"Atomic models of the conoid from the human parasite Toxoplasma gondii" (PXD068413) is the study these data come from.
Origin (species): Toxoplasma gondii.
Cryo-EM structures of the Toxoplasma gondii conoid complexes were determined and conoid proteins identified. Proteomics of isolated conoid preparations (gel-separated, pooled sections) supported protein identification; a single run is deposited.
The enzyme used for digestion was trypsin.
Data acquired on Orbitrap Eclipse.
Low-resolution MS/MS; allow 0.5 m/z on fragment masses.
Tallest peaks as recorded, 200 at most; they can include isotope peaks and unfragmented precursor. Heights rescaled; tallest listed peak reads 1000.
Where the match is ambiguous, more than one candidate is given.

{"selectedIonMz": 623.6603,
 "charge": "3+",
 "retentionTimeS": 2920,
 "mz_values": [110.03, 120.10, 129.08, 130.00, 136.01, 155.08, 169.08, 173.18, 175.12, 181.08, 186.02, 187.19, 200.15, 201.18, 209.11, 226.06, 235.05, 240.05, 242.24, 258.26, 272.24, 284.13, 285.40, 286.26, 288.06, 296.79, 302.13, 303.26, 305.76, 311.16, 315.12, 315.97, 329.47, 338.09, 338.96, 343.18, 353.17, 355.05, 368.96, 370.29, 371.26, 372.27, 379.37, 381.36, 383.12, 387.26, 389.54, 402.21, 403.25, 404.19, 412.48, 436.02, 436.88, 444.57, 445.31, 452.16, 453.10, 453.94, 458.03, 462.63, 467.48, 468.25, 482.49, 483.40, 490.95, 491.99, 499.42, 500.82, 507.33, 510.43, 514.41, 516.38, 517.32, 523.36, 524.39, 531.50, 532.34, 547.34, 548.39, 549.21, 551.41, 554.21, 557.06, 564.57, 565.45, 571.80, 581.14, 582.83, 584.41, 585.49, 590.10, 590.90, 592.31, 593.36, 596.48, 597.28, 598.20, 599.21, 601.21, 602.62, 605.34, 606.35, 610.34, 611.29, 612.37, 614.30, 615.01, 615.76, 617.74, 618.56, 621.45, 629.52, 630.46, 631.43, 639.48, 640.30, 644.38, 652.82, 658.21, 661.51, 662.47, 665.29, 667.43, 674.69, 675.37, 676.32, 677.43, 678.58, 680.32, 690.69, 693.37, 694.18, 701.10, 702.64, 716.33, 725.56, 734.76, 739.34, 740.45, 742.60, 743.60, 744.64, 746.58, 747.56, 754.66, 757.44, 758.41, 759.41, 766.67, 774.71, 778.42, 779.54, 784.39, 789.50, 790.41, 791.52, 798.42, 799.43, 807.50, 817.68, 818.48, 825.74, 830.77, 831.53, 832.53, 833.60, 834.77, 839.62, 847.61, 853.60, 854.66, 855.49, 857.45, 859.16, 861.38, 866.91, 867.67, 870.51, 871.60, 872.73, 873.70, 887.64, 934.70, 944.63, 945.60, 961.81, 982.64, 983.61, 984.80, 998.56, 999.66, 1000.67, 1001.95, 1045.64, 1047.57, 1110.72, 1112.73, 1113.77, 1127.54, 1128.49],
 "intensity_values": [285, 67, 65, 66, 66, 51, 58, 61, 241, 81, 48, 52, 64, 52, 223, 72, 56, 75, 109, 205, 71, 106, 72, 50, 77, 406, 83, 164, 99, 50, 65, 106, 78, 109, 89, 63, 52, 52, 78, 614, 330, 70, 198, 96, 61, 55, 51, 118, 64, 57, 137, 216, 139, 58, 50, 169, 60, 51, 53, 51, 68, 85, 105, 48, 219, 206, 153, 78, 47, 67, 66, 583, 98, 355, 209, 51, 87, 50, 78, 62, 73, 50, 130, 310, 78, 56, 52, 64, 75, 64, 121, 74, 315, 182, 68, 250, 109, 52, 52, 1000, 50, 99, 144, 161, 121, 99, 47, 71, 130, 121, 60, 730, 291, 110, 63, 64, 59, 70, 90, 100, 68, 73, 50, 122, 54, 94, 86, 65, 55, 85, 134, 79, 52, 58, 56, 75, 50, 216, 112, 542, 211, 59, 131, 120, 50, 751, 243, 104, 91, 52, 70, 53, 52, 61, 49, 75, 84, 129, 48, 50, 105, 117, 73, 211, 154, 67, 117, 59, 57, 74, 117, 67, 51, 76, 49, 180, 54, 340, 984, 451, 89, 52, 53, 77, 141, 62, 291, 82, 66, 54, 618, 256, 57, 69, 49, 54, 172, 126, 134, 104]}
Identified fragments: 175.12 y1 +R | 303.26 y2 +K | 516.38 y4 +NV | 629.52 y5 +L | 742.60 y6 +L | 871.60 y7 +E | 999.66 y8 +Q | 1112.73 y9 +L | 557.06 y9++ | 766.67 y13++ | 209.11 b2 +HA | 523.36 b5 +ENA | 610.34 b6 +S | 305.76 b6++ | 757.44 b7 +M[Oxidation] | 379.37 b7++ | 870.51 b8 +L | 436.02 b8++ | 998.56 b9 +Q | 1127.54 b10 +E | 564.57 b10++ | 499.42 y4-NH3 | 592.31 b6-H2O | 739.34 b7-H2O | 617.74 p-H2O+++ | 517.32 y4 13C | 740.45 b7-H2O 13C | 743.60 y6 13C | 758.41 b7 13C | 872.73 y7 13C | 1000.67 y8 13C | 1113.77 y9 13C | 1128.49 b10 13C
Leading candidate: HAENASM[Oxidation]LQELLNVKR
How sure: confident, 99%
Competing matches: none found
Mods: oxidation on M7
Molecular formula: C78H133N25O26S
Calculated mass: 1867.9574 Da
Share of listed intensity explained: 37%
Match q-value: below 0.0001
Protein: Uncharacterized protein (TGME49_274120, S8GJQ7)
Location: 101-116
Neutral mass: 1867.959 Da